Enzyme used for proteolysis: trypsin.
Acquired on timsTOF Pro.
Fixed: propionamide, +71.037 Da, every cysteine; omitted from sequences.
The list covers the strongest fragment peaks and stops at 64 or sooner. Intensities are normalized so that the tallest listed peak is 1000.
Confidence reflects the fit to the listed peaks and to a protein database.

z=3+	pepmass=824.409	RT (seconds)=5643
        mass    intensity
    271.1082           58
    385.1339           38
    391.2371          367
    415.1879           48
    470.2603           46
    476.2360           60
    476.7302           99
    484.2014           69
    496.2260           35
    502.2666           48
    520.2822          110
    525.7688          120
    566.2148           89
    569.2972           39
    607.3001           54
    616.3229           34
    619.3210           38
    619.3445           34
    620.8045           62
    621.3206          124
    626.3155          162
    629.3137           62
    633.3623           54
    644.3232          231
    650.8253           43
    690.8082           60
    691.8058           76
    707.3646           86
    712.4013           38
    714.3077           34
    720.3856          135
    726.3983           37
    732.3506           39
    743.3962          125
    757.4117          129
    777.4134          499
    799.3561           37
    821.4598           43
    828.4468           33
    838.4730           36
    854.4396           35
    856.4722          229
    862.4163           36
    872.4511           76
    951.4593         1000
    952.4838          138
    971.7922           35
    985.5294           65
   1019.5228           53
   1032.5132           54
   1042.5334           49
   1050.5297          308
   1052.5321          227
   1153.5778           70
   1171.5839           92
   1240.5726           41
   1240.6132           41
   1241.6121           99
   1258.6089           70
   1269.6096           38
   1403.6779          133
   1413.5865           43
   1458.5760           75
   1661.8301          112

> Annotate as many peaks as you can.
mz,ion
391.2371,y3
470.2603,int. LDQL
476.2360,y8^2+
502.2666,y4-H2O
520.2822,y4
525.7688,y9^2+
607.3001,y10^2+
616.3229,y5-NH3
626.3155,b6-H2O
633.3623,y5
644.3232,b6
650.8253,y11^2+
720.3856,y6
757.4117,b7
777.4134,y7
799.3561,y14-H2O^2+
838.4730,b8-H2O
856.4722,b8
951.4593,y8
985.5294,b9
1032.5132,y9-H2O
1042.5334,b10
1050.5297,y9
1153.5778,b11-H2O
1171.5839,b11
1240.6132,b12-H2O
1241.6121,b12-NH3
1258.6089,b12
1403.6779,b13-H2O

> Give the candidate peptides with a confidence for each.
- ISSLDQLVEGESYVCGSIEPFK, firm, 99%

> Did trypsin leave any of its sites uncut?
Missed sites: 0.

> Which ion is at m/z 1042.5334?
m/z 1042.5334, ion b10, the first 10 residues (ISSLDQLVEG), charge 1+.